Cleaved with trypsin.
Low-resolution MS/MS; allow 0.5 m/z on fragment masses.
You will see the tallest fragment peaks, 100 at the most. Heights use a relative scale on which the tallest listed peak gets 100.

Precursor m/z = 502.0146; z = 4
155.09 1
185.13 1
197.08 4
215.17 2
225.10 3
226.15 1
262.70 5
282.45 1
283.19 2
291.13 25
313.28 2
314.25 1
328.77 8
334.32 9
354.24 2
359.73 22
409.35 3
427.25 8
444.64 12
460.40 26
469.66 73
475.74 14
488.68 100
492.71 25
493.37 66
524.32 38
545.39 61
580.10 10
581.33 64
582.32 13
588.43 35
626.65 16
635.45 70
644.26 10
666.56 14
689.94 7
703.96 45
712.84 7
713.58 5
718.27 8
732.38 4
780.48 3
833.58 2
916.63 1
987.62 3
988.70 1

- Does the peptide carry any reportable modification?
  Yep: a heavy SILAC label on K4, a heavy SILAC label on R5 and a heavy SILAC label on R17.

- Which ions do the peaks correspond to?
  y(1) +R[+10.0083] 185.13; y(2) +Q 313.28; y(3) +N 427.25; y(4) +P 524.32; y(4)²⁺ 262.70; y(5) +G 581.33; y(5)²⁺ 291.13; y(6) +H 718.27; y(6)²⁺ 359.73; y(9)³⁺ +PGQ 334.32; y(12)²⁺ +PYA 666.56; y(12)³⁺ 444.64; y(14)³⁺ +K[+8.0142]R[+10.0083] 545.39; y(15)³⁺ +E 588.43; b(10)²⁺ 580.10; b(11)²⁺ +Q 644.26; b(12)²⁺ +H 712.84; b(12)³⁺ 475.74; y(3)-H2O 409.35; b(2)-H2O 225.10; b(3)-H2O 354.24; b(8)-H2O 987.62; b(11)-H2O²⁺ 635.45; b(12)-H2O²⁺ 703.96; b(13)-H2O²⁺ 732.38; y(5) isotope 582.32; b(8)-H2O isotope 988.70

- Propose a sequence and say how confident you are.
  ELEK[+8.0142]R[+10.0083]PYAPGQHGPNQR[+10.0083]
Assignment confidence: 99%
Alternative assignments: none found

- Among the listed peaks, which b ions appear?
  b10, b11 and b12.

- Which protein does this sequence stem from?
  Small ribosomal subunit protein uS4 (rpsD, A6QHQ3), residues 25 to 41.

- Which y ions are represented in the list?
  y1, y2, y3, y4, y5, y6, y9, y12, y14 and y15.